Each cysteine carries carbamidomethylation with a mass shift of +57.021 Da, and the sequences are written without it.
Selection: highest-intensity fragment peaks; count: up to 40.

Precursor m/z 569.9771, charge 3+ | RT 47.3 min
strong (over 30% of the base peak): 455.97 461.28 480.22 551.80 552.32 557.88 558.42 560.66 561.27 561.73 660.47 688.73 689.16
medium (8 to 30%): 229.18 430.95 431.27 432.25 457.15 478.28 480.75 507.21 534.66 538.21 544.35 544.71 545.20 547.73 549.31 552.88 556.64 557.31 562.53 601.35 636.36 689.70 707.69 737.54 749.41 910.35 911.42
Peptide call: HVIANPEVVELSLCK
How sure: probable
Chemical formula: C75H126N20O23S
Matched intensity: 11%
Bonds covered: 4 of 14
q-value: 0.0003
Observed mass: 1706.909 Da
Residues the ladder does not order: H1-V8, S12-K15
Fragment annotation:
430.95 → b8 2+
480.22 → b9 2+
507.21 → y4
545.20 → b10 2+
601.35 → b11 2+
749.41 → y6

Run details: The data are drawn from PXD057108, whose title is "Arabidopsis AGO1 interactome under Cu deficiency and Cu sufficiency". Organism: Arabidopsis thaliana. Seedlings grown 12 days on Cu-sufficient or Cu-deficient plates; TST-AGO1 complexes purified on Strep-Tactin XT; short SDS-PAGE, in-gel trypsin digestion, C18 desalting; nanoLC C18 60 min gradient, Orbitrap Fusion positive DDA Top50 with CID ion-trap MS/MS. Conditions of this sample: strain: Col-0; material: seedlings; time: 12 days growth; extract: Strep-Tactin affinity purification of TST-AGO1 complexes. The digestion used trypsin. Precursors were fragmented using CID; instrument: Orbitrap Fusion. MS2 resolution: low (0.5 m/z tolerance).